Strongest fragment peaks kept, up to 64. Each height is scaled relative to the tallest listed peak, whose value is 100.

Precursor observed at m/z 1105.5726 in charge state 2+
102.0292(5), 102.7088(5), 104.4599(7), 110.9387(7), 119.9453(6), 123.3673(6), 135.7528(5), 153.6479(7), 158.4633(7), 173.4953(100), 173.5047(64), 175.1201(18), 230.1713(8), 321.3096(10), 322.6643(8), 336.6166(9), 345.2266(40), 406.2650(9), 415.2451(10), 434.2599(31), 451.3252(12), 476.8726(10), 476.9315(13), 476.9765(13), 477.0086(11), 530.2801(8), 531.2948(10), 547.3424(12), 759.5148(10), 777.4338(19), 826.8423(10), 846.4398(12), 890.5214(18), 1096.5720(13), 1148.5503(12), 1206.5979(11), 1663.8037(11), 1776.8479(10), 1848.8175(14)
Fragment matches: 175.1201 (y1 +R); 345.2266 (y3 +IG); 531.2948 (y5 +AD); 846.4398 (y8 +VSE); 1148.5503 (y11 +C[+57.0215]AA); 1663.8037 (y16); 434.2599 (b1 +[+304.2071]-E); 547.3424 (b2 +I); 777.4338 (b4 +TE); 890.5214 (b5 +L); 406.2650 (a1); 1096.5720 (prec-H2O^2)
Candidates, best first:
1) [+304.2071]-EITELATC[+57.0215]AAVSEADIGR: 99%
Modified residues: a TMTpro tag on the N-terminus and carbamidomethylation on C8
Molecular formula: C86[13C]7H157N23[15N]2O34S
Theoretical neutral mass: 2209.1221 Da
Share of listed intensity explained: 35%
Species: Mus musculus
Neutral mass: 2209.131 Da

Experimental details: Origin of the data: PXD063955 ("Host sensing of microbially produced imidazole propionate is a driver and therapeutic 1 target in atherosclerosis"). The sample analysed here came from Mus musculus. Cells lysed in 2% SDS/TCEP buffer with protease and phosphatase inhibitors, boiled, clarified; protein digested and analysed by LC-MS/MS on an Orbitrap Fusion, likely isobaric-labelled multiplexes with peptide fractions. Digestion of the proteins employed trypsin. Instrument: Orbitrap Fusion (fragmentation by HCD).